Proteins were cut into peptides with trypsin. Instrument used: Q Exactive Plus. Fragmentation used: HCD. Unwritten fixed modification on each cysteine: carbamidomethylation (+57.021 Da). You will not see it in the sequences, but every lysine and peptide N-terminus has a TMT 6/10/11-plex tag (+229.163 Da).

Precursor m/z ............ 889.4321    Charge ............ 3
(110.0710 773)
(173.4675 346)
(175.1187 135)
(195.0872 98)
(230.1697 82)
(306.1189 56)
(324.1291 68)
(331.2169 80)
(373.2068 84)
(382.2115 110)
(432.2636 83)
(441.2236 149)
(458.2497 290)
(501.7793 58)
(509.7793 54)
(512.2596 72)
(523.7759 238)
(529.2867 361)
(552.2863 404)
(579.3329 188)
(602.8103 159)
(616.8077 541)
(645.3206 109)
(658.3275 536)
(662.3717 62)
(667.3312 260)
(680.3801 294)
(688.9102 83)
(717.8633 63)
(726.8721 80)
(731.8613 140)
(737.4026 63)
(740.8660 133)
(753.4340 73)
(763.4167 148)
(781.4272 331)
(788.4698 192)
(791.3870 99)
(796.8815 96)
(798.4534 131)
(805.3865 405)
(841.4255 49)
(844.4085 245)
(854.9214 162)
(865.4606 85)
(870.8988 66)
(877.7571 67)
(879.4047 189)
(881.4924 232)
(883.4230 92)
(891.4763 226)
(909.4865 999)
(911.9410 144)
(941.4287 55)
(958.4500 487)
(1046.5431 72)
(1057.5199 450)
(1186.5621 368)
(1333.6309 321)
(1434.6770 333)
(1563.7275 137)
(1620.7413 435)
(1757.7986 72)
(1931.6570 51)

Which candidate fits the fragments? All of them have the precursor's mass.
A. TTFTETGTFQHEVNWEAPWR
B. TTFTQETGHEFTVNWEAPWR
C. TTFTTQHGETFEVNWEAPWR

The answer is TTFTTQHGETFEVNWEAPWR, option C. b and y ions matched: 16 for A, 16 for B and 29 for C.

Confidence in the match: almost certain, 99%
Explained peaks: {"immonium H": 110.0710, "y1": 175.1187, "internal HG": 195.0872, "tag ion": 230.1697, "internal HGE-H2O": 306.1189, "internal HGE": 324.1291, "b1": 331.2169, "b2": 432.2636, "y3-NH3": 441.2236, "y3": 458.2497, "y4-NH3": 512.2596, "b7++": 523.7759, "y4": 529.2867, "b8++": 552.2863, "b3": 579.3329, "b9++": 616.8077, "y5": 658.3275, "b4-H2O": 662.3717, "b10++": 667.3312, "b4": 680.3801, "b11-H2O++": 731.8613, "b11++": 740.8660, "a5": 753.4340, "b5-H2O": 763.4167, "b5": 781.4272, "b12++": 805.3865, "y6": 844.4085, "b13++": 854.9214, "y14++": 879.4047, "a6": 881.4924, "p-H2O+++": 883.4230, "b6-H2O": 891.4763, "b6": 909.4865, "b14++": 911.9410, "y7-NH3": 941.4287, "y7": 958.4500, "b7": 1046.5431, "y8": 1057.5199, "y9": 1186.5621, "y10": 1333.6309, "y11": 1434.6770, "y12": 1563.7275, "y13": 1620.7413, "y14": 1757.7986}